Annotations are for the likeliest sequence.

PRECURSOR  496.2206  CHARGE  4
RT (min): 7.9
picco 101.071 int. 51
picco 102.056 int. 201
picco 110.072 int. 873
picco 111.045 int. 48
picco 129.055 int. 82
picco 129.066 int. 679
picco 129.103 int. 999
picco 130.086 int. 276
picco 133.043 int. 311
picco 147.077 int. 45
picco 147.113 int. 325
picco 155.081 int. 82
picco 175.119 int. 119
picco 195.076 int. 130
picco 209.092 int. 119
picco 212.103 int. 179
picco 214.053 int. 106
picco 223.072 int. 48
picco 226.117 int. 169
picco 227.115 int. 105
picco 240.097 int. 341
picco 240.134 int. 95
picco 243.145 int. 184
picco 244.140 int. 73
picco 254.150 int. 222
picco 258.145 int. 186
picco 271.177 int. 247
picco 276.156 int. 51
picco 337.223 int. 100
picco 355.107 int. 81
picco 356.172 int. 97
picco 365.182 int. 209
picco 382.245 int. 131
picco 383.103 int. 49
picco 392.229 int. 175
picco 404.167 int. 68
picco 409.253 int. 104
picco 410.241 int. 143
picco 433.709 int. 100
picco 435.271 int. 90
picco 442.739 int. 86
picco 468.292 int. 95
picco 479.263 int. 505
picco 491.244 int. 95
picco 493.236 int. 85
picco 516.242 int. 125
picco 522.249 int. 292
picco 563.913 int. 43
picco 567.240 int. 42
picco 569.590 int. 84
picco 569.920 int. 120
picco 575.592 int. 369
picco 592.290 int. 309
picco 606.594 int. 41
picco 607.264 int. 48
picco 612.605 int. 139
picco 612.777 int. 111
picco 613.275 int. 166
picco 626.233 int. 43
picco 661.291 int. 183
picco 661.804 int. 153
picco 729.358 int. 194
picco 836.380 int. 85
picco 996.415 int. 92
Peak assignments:
* 147.11 = y1
* 276.16 = y2
* 491.24 = y4
* 592.29 = y5
* 729.36 = y6
* 365.18 = y6++
* 433.71 = y7++
* 612.78 = y10++
* 661.29 = y11++
* 493.24 = y12+++
* 522.25 = y13+++
* 575.59 = y14+++
* 129.10 = y1-H2O
* 130.09 = y1-NH3
* 258.15 = y2-H2O
* 356.17 = y6-H2O++
* 240.10 = b2-H2O
* 102.06 = a1
* 101.07 = immonium Q
* 110.07 = immonium H
* 133.04 = immonium C(cam)
* 613.28 = y10++ M+1
Peptide: EQC(+57.02)SRPPTC(+57.02)HHTSQEK
Posterior probability: 99%
PTMs: carbamidomethylation on C3 and carbamidomethylation on C9
Formula: C78H124N28O29S2
Monoisotopic mass: 1980.8530 Da
Intensity explained: 52%
Cleavages seen: 11 of 15
From protein: NF-X1-type zinc finger protein NFXL1 (NFXL1, Q6ZNB6)
Taxon: Homo sapiens
Measured neutral mass: 1980.853 Da
Order not fixed by the main ion series: E1-Q2, P7-C9, S13-Q14

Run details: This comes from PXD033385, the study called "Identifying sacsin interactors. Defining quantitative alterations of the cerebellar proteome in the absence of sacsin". Species listed for the study: Homo sapiens and Mus musculus. Sample details: strain: SH-SY5Y; material: SH-SY5Y cells differentiated into neurons; genotype: SACS knockout; treatment: anti-sacsin immunoprecipitation; extract: sacsin immunoprecipitation eluate; method: Q Exactive HF. The enzyme used for digestion was trypsin. How were the ions fragmented? By HCD.